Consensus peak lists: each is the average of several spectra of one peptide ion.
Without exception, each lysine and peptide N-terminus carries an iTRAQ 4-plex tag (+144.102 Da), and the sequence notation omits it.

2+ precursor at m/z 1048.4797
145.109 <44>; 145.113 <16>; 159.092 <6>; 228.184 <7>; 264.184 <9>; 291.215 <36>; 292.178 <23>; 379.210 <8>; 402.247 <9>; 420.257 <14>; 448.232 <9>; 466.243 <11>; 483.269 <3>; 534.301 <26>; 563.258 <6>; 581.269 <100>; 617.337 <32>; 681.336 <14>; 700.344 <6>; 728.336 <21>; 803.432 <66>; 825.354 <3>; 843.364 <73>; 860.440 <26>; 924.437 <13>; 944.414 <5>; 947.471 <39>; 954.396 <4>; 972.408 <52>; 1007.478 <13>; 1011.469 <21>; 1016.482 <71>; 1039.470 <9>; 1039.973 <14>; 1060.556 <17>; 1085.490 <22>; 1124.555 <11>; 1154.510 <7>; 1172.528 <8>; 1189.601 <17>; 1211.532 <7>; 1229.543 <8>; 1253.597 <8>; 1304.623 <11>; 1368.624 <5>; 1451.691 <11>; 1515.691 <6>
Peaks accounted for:
291.22 → y(1) +K
420.26 → y(2) +E
534.30 → y(3) +N
681.34 → y(4) +M[Oxidation]
924.44 → y(6) +GW
1011.47 → y(7) +S
1124.56 → y(8) +L
1253.60 → y(9) +E
1368.62 → y(10) +D
1515.69 → y(11) +F
292.18 → b(1) +F
379.21 → b(2) +S
466.24 → b(3) +S
581.27 → b(4) +D
728.34 → b(5) +F
843.36 → b(6) +D
972.41 → b(7) +E
1085.49 → b(8) +L
1172.53 → b(9) +S
1229.54 → b(10) +G
402.25 → y(2)-H2O
617.34 → y(4)-CH4SO
860.44 → y(6)-CH4SO
947.47 → y(7)-CH4SO
1060.56 → y(8)-CH4SO
1189.60 → y(9)-CH4SO
1304.62 → y(10)-CH4SO
1451.69 → y(11)-CH4SO
448.23 → b(3)-H2O
563.26 → b(4)-H2O
825.35 → b(6)-H2O
954.40 → b(7)-H2O
1154.51 → b(9)-H2O
1211.53 → b(10)-H2O
264.18 → a(1)
700.34 → a(5)
944.41 → a(7)
1016.48 → p-CH4SO++
1039.47 → p-H2O++
1039.97 → p-NH3++
159.09 → immonium W
145.11 → whole tag
Rank 1: FSSDFDELSGWM[Oxidation]NEK - 98%
Modified residues: oxidation on M12; Elemental formula: C87[13C]6H134N20[15N]2O31S; Monoisotopic mass: 2094.9448 Da; Matched intensity: 89%; Bonds covered: 14 of 14; Residues whose order the peaks leave open: none

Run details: Sample source (organism): Plasmodium falciparum. The spectra were recorded with HCD fragmentation.